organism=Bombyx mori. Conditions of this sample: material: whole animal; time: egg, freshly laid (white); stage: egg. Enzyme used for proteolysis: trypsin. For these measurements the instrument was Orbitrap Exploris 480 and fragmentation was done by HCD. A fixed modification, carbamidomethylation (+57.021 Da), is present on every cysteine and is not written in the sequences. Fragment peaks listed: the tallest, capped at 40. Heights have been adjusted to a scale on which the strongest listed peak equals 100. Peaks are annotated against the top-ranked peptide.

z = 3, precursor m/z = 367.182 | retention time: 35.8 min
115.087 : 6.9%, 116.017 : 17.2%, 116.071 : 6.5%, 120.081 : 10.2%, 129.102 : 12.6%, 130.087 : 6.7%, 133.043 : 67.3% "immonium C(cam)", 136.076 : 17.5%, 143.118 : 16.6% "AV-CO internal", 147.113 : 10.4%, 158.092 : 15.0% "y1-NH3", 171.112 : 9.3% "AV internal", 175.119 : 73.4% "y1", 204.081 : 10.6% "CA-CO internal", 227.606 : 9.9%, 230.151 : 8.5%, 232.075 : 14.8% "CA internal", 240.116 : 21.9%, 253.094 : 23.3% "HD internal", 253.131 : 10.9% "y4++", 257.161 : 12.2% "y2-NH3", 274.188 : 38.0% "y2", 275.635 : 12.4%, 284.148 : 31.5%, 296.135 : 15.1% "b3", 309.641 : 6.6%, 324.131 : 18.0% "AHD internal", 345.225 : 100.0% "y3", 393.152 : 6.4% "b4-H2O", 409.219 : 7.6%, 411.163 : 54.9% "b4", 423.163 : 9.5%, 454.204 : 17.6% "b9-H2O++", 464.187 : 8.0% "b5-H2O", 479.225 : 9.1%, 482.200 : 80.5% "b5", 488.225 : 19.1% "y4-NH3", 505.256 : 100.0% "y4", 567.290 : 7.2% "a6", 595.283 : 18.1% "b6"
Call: SAHDALCAVR
Chance of being right: 0.99
PTMs: only the fixed ones; Elemental formula: C44H74N16O15S; Calculated monoisotopic mass: 1098.5240 Da; Matched intensity: 78%; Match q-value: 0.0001; Source protein: T-complex protein 1 subunit alpha (101742382, A0A8R2AFN9); Protein's organism: Bombyx mori; Stretches of unproven order: S1-H3